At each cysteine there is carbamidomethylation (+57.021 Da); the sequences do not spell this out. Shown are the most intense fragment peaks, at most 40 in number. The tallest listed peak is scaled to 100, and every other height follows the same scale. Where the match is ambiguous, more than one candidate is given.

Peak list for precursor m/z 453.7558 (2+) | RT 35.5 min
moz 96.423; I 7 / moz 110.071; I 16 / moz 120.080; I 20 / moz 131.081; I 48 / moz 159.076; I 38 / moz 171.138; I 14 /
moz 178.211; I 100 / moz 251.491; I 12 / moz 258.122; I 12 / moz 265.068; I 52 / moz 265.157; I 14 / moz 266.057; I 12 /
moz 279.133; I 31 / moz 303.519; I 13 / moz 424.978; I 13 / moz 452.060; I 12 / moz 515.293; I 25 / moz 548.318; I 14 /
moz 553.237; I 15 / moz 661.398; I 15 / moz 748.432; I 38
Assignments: 131.081 (a2); 159.076 (b2); 279.133 (y2); 515.293 (b5); 548.318 (y4); 661.398 (y5); 748.432 (y6)
Leading candidate: SASIRIPY (99%)
PTMs: none
Elemental formula: C41H67N11O12
Calculated monoisotopic mass: 905.4971 Da
Precursor mass error: -0.0 ppm
Intensity explained: 40%
Bonds covered: 5 of 7
Termini: one end was not made by the enzyme
Stretches of unproven order: S1-A2, P7-Y8

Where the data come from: The enzyme used for digestion was trypsin. The instrument was Orbitrap Fusion Lumos, and the fragmentation method was HCD.